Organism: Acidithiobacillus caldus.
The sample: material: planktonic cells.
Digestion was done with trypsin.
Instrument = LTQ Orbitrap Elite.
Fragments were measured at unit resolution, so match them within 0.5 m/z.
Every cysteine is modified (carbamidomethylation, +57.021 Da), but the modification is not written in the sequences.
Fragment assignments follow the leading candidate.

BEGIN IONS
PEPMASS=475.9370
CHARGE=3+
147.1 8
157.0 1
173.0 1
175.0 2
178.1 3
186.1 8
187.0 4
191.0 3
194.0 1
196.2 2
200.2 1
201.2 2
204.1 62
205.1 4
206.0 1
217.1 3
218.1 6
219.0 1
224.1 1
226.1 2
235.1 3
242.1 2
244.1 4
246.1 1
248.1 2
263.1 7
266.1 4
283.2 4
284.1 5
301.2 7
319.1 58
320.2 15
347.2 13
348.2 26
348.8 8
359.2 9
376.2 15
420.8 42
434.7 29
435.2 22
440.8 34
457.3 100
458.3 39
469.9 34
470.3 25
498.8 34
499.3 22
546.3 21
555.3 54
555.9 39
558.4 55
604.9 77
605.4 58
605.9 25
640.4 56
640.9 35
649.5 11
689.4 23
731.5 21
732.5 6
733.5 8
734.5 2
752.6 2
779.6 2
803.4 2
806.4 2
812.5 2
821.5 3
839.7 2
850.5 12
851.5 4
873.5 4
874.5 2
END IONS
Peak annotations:
* 147.1 = y1 +K
* 218.1 = y2 +A
* 558.4 = y6
* 348.2 = y7^2 +H
* 440.8 = y10^2 +AGG
* 546.3 = b4
* 731.5 = b7 +AGG
* 434.7 = b8^2 +H
* 498.8 = b10^2 +GA
* 555.3 = b11^2 +L
* 604.9 = b12^2 +V
* 640.4 = b13^2 +A
* 850.5 = b8-H2O
* 469.9 = p-H2O^3
* 732.5 = b7 iso1
* 851.5 = b8-H2O iso1
Possible sequences:
1) LFREAGGHGALVAK - 99%
PTMs: none; Molecular formula: C64H104N20O17; Calculated mass: 1424.7888 Da; Explained intensity: 39%; Backbone bonds with an ion: 7 of 13; From protein: Pyruvate kinase (BAE27_14755, A0A1E7YJ32)